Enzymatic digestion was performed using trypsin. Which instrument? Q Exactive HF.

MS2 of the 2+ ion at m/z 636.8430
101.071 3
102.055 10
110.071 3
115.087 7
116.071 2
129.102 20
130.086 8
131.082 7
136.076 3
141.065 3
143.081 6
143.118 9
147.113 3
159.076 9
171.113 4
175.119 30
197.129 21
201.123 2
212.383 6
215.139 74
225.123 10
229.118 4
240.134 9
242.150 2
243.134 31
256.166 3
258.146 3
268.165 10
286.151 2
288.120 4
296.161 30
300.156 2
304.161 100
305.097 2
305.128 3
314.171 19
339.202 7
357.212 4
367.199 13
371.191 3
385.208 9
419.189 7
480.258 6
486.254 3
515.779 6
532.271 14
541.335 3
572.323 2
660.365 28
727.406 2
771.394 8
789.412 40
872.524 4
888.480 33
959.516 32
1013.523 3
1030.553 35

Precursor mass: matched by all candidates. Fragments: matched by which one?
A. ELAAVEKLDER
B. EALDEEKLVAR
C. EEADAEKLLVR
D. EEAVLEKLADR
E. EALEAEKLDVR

Select A (ELAAVEKLDER). Count of matched b and y ions: 15 for A, 5 for B, 2 for C, 2 for D and 6 for E.

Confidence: 0.99
Peak annotations: 175.12 (y1); 304.16 (y2); 419.19 (y3); 532.27 (y4); 660.37 (y5); 789.41 (y6); 888.48 (y7); 959.52 (y8); 480.26 (y8^2); 1030.55 (y9); 515.78 (y9^2); 572.32 (y10^2); 243.13 (b2); 314.17 (b3); 385.21 (b4); 286.15 (y2-H2O); 771.39 (y6-H2O); 1013.52 (y9-NH3); 225.12 (b2-H2O); 296.16 (b3-H2O); 367.20 (b4-H2O); 102.06 (a1); 215.14 (a2); 357.21 (a4); 115.09 (internal-AA-CO); 143.08 (internal-AA); 143.12 (internal-AV-CO); 171.11 (internal-AV); 201.12 (internal-VE-CO); 229.12 (internal-VE); 240.13 (internal-EK-H2O); 242.15 (internal-AAV); 256.17 (internal-LAA); 258.15 (internal-EK); 300.16 (internal-AVE); 371.19 (internal-AAVE); 486.25 (internal-EKLD)